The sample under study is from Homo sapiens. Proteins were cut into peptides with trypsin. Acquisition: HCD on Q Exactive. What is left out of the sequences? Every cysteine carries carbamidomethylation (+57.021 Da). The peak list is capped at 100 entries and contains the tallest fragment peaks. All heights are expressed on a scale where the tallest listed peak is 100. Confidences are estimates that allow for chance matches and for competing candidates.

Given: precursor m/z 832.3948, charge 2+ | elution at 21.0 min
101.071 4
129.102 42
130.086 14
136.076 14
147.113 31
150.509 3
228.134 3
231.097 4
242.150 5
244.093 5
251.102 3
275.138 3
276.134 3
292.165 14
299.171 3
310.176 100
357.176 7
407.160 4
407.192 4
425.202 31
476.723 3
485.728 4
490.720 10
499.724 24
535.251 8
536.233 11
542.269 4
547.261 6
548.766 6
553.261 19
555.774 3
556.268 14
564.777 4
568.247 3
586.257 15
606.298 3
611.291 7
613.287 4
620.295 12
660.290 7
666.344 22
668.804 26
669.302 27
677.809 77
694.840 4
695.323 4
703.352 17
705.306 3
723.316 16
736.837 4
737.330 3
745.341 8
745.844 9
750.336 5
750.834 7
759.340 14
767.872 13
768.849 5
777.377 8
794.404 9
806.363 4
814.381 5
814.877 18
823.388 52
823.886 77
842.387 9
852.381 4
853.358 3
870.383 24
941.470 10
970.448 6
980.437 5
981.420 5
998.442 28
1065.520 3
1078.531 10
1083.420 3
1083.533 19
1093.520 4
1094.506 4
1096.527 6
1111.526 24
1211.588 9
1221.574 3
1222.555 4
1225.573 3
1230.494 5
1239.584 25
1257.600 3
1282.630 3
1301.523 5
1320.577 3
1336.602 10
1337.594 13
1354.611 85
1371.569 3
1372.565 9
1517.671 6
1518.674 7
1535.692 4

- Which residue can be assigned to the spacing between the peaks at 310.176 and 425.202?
  The match is aspartate (D): gap 115.026, residue mass 115.027.

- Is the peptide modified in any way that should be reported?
  No, none.

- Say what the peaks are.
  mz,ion
147.11,y1
310.18,y2
425.20,y3
553.26,y4
666.34,y5
794.40,y6
941.47,y7
1078.53,y8
703.35,y11++
767.87,y12++
586.26,b5
723.32,b6
870.38,b7
998.44,b8
499.72,b8++
1111.53,b9
556.27,b9++
1239.58,b10
620.30,b10++
1354.61,b11
677.81,b11++
1517.67,b12
759.34,b12++
129.10,y1-H2O
130.09,y1-NH3
292.17,y2-H2O
407.19,y3-H2O
535.25,y4-H2O
536.23,y4-NH3
777.38,y6-NH3
694.84,y11-NH3++
568.25,b5-H2O
705.31,b6-H2O
852.38,b7-H2O
853.36,b7-NH3
980.44,b8-H2O
981.42,b8-NH3
490.72,b8-H2O++
1093.52,b9-H2O
1094.51,b9-NH3
547.26,b9-H2O++
1221.57,b10-H2O
1222.56,b10-NH3
611.29,b10-H2O++
1336.60,b11-H2O
1337.59,b11-NH3
668.80,b11-H2O++
669.30,b11-NH3++
750.34,b12-H2O++
750.83,b12-NH3++
231.10,a2
695.32,a6
842.39,a7
970.45,a8
1083.53,a9
1211.59,a10
823.39,precursor-H2O++
823.89,precursor-NH3++
242.15,int(QL)
244.09,int(QD)
276.13,int(FQ)
357.18,int(LQD)
101.07,imm Q
136.08,imm Y
1518.67,b12 13C

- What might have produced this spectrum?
  1) EEGNRHFQLQDYK [0.99]

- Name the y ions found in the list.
  y1, y2, y3, y4, y5, y6, y7, y8, y11 and y12.

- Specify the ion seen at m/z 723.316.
  Ion: b6. m/z: 723.316. Corresponds to the first 6 residues (EEGNRH), charge 1+.

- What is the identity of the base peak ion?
  What appears at m/z 310.176 is y2, namely the last 2 residues (YK), charge 1+.

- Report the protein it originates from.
  Protein unc-45 homolog B (UNC45B, Q8IWX7), residues 11 to 23.